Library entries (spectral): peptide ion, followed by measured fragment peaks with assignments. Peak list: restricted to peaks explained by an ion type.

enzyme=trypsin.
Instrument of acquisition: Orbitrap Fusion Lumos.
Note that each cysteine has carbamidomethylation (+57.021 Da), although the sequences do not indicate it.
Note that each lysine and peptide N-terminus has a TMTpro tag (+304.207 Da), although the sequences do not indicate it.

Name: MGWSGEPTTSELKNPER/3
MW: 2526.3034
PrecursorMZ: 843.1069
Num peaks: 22
175.118 45 y1
305.213 34 intact tag
401.213 62 y3
408.259 14 a1
436.253 58 b1
493.274 28 b2
515.254 28 y4
530.825 14 y6++
651.357 24 a3
679.351 31 b3
766.383 22 b4
788.434 67 y11++
823.403 33 b5
924.455 25 a6
947.549 19 y5
952.447 100 b6
1007.027 17 b13++
1046.533 24 y16++
1060.643 17 y6
1575.861 65 y11
1761.911 19 y13
1848.957 21 y14
Probability: 0.99